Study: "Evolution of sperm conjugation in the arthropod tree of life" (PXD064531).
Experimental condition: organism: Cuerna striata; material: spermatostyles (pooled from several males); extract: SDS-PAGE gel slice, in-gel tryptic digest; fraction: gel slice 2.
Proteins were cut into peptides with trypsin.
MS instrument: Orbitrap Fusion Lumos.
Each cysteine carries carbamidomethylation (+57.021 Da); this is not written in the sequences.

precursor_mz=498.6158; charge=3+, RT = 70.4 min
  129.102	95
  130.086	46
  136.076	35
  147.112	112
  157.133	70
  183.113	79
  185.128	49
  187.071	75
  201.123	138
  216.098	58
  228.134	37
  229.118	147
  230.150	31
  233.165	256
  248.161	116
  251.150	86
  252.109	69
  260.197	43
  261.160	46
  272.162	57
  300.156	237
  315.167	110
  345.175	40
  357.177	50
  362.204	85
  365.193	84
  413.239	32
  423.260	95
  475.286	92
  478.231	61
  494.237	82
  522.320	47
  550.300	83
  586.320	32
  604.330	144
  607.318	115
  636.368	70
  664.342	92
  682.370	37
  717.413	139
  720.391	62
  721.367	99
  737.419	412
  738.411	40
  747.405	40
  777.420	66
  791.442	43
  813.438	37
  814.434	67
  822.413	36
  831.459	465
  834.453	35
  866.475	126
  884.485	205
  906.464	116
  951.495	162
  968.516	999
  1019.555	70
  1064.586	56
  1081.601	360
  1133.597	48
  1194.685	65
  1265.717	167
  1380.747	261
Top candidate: IDAIIHNIELNTK
Est. probability: 99%
Close rivals: none found
Monoisotopic mass: 1492.8249 Da | Precursor error: +0.4 ppm | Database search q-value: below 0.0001 | From protein: Presequence protease, mitochondrial (g.27585, A0A1B6GPN1) | Protein positions: 435-447
Annotated peaks:
y1-H2O: 129.102
y1-NH3: 130.086
y1: 147.112
internal-AI-CO: 157.133
internal-AI: 185.128
internal-DA: 187.071
a2: 201.123
internal-NT: 216.098
internal-NI: 228.134
b2: 229.118
y2-H2O: 230.150
y2: 248.161
internal-IH: 251.150
internal-HN: 252.109
a3: 272.162
b3: 300.156
y3-NH3: 345.175
internal-NIE: 357.177
y3: 362.204
internal-IHN: 365.193
b4: 413.239
y4: 475.286
internal-HNIE: 494.237
y5-H2O: 586.320
y5: 604.330
y12-NH3^2: 682.370
y6: 717.413
b7: 777.420
y7-H2O: 813.438
y7-NH3: 814.434
y7: 831.459
y8-NH3: 951.495
y8: 968.516
b9: 1019.555
y9: 1081.601
y10: 1194.685
y11: 1265.717
y12: 1380.747